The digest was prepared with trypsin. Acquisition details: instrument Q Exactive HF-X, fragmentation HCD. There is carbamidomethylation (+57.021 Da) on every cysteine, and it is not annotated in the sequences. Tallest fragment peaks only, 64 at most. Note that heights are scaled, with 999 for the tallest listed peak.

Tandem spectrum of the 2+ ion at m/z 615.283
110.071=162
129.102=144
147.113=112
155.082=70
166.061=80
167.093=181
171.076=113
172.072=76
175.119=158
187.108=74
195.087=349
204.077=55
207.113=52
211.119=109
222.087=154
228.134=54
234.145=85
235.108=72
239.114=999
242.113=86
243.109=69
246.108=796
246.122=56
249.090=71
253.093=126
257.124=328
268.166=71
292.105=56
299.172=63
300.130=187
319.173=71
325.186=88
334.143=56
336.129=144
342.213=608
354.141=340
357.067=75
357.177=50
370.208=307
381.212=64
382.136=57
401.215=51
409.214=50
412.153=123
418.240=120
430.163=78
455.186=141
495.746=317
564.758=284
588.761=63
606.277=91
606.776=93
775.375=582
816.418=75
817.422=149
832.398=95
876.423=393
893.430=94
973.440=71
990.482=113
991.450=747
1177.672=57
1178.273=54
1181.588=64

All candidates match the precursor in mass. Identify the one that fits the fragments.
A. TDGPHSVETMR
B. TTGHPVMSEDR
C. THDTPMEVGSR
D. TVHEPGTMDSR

Answer: C
b and y ions matched in the spectrum: 2 for A, 2 for B, 10 for C and 2 for D.

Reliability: 99%
What each peak is: 110.071 Imm-H; 175.119 y1; 211.119 a2; 239.114 b2; 253.093 internal HD; 319.173 y3; 336.129 b3-H2O; 354.141 b3; 401.215 y4-NH3; 418.240 y4; 455.186 b4; 564.758 y10 2+; 606.277 precursor-H2O 2+; 606.776 precursor-H2O 2+ M+1; 775.375 y7; 876.423 y8; 973.440 y9-H2O; 991.450 y9